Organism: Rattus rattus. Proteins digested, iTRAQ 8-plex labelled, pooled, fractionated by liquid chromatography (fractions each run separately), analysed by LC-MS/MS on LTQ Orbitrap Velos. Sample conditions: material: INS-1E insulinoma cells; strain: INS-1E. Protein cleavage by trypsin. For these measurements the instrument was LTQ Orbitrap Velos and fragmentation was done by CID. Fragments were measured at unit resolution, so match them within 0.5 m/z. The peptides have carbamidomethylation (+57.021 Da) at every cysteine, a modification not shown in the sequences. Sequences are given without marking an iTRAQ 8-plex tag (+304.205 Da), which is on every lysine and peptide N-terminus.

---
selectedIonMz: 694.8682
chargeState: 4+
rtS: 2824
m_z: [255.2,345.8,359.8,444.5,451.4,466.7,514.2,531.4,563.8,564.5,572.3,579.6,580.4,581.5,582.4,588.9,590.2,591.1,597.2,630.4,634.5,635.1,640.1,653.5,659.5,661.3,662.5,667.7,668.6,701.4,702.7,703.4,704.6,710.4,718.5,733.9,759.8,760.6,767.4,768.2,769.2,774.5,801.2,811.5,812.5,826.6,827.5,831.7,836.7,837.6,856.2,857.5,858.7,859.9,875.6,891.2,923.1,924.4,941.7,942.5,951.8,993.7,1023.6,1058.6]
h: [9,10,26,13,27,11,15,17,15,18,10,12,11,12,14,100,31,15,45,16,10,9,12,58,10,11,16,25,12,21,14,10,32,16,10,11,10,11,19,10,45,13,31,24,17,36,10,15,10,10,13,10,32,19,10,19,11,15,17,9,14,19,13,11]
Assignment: RAGELTEDEVERVITIM(+15.99)QNPR
Est. probability: 99%
Other contenders: none
PTMs: oxidation on M17; Molecular formula: C109[13C]7H198N35[15N]O40S; Calculated mass: 2775.4492 Da; Bonds covered: 12 of 20; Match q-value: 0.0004; Measured neutral mass: 2775.444 Da
Fragment matches: 514.2 y4, 661.3 y5, 774.5 y6, 875.6 y7, 801.2 y13^2, 858.7 y14^2, 923.1 y15^2, 718.5 b4, 359.8 b4^2, 831.7 b5, 466.7 b6^2, 531.4 b7^2, 588.9 b8^2, 653.5 b9^2, 767.4 b11^2, 597.2 b13^3, 951.8 b14^2, 1058.6 b16^2, 255.2 y2-17, 572.3 b3-17